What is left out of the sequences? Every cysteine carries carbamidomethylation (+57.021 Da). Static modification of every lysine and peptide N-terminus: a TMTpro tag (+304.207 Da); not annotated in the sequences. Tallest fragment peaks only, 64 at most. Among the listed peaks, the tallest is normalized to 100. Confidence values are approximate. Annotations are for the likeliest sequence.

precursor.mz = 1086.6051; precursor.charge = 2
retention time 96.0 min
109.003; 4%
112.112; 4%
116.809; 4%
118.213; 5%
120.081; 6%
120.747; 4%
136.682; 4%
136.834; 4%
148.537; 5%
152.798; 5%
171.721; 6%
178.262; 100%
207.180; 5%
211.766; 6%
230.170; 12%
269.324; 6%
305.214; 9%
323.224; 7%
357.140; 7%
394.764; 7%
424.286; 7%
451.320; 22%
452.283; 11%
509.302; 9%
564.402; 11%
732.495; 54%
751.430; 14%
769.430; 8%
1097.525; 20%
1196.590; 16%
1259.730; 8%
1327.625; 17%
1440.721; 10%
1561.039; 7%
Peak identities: y1+ = 451.320, y2+ = 564.402, y4+ = 732.495, b1+ = 452.283, b2+ = 509.302, b4+ = 751.430, b7+ = 1097.525, b8+ = 1196.590, b9+ = 1327.625, b10+ = 1440.721, a1+ = 424.286, F immonium = 120.081, intact tag = 305.214
Possible sequences: {"FGLEGCEVMIPALK": "confident"}
Modifications: only the fixed ones; Elemental formula: C86[13C]14H164N18[15N]4O26S2; Calculated mass: 2171.1980 Da; Error: -1.1 ppm; Share of listed intensity explained: 48%; Backbone bonds with an ion: 9 of 13; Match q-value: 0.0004; From protein: 2-oxoglutarate dehydrogenase-like, mitochondrial (Ogdhl, E9Q7L0); Protein positions: 284-297; Observed mass: 2171.196 Da

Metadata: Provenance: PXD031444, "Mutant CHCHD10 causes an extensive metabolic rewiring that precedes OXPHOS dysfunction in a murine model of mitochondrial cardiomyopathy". Species sampled: Mus musculus. Conditions of this sample: material: heart. Proteins were subjected to digestion with trypsin. Fragmentation by HCD; spectra measured on Orbitrap Fusion Lumos.